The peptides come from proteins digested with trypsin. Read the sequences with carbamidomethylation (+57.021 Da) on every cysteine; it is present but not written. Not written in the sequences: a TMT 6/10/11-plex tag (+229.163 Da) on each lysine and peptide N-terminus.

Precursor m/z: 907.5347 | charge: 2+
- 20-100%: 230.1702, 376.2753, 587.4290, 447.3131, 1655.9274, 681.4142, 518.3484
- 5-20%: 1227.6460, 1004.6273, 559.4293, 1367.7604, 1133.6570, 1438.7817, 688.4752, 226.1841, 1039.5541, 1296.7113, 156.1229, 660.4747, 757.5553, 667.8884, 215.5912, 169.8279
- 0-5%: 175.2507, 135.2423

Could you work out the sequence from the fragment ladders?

The precursor has m/z 907.5347 and charge 2+, which gives a neutral mass of 1813.055 Da.

From the C-terminus, the y series, with water plus one proton (19.018) as its origin:
y1 376.2753: +357.2575 = K(+229.16)
y2 447.3131: +71.0378 = A
y3 518.3484: +71.0353 = A
y4 681.4142: +163.0658 = Y
y ion 1039.5541: +358.1399 = an open gap
y ion 1227.6460: +188.0919 = possibly S + T (order not shown)
Intact peptide (MH+) less the final y ion: 586.42 = K(+229.16) with the terminal +229.16

b fragments, read from the N-terminus, starting with one proton (1.007):
b1 587.4290: +586.4217 = K(+229.16) with the terminal +229.16
b2 688.4752: +101.0462 = T
b ion 1004.6273: +316.1521 = an open gap
b ion 1133.6570: +129.0297 = E
b ion 1296.7113: +163.0543 = Y
b ion 1367.7604: +71.0491 = A
b ion 1438.7817: +71.0213 = A
(MH+ - H2O) less the final b ion: 357.27 = K(+229.16)

b 688.4752 plus y 1039.5541 differs from the neutral mass plus two protons by 87.04 = S
b 1004.6273 plus y 1039.5541 differs from the neutral mass plus two protons by 229.11 = possibly Q + T (order not shown)

Result: KTS[229.11]EYAAK, incomplete where a mass is shown.

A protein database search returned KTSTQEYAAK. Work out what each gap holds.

TQ accounts for the 229.11 gap (calc. 229.106).
Calculated mass 1813.055 Da; observed 1813.055 Da.

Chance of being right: 99%
Fragment assignments:
230.1702  intact tag
376.2753  y1
447.3131  y2
518.3484  y3
559.4293  a1
587.4290  b1
660.4747  a2
681.4142  y4
688.4752  b2
1004.6273  b5
1039.5541  y7
1133.6570  b6
1227.6460  y9
1296.7113  b7
1367.7604  b8
1438.7817  b9